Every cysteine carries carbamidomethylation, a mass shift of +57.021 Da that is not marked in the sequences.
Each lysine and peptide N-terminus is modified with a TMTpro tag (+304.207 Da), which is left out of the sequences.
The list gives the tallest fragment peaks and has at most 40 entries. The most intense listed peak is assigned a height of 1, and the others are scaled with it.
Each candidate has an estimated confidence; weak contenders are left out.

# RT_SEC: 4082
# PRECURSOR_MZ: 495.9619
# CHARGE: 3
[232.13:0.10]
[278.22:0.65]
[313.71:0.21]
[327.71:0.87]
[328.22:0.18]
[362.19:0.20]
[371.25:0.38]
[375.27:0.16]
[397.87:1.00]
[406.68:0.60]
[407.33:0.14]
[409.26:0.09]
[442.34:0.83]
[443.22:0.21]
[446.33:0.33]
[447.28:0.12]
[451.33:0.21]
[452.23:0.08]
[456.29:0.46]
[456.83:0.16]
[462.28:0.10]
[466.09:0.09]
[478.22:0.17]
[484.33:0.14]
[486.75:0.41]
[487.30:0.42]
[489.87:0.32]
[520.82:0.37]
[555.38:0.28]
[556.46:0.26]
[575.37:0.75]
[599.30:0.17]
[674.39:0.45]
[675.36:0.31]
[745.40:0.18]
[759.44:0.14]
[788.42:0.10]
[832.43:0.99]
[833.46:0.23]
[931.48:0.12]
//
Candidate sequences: {"HIVSAVEASLR": "99%"}
Chemical formula: C59[13C]7H113N17[15N]2O19
Monoisotopic mass: 1484.8636 Da
Mass error: +0.2 ppm
Explained intensity: 70%
Bonds covered: 8 of 10
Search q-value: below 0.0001
From protein: L-fuco-beta-pyranose dehydrogenase (KY5_6304c, A0A291QIB2)
Residues: 97-107
Protein's organism: Streptomyces formicae
Measured neutral mass: 1484.864 Da
What each peak is:
b5-H2O^2	397.87
y8	832.43
b3^2	327.71
b1	442.34
y5	575.37
b2^2	278.22
b5^2	406.68
b6^2	456.29
y6	674.39
b4^2	371.25
b7^2	520.82
y4	446.33
b2	555.38
y8 isotope	833.46
b1 isotope	443.22
y7	745.40
y3	375.27
y9	931.48
y4 isotope	447.28
y9^2	466.09

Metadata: The sample is from Streptomyces formicae. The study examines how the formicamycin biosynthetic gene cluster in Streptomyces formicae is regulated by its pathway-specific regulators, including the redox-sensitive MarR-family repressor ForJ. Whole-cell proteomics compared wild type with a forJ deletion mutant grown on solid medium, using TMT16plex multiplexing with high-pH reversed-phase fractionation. Proteins were proteolysed with trypsin. Peptides were fragmented with CID and the spectra were recorded on Orbitrap Eclipse. Low-resolution MS/MS; allow 0.5 m/z on fragment masses.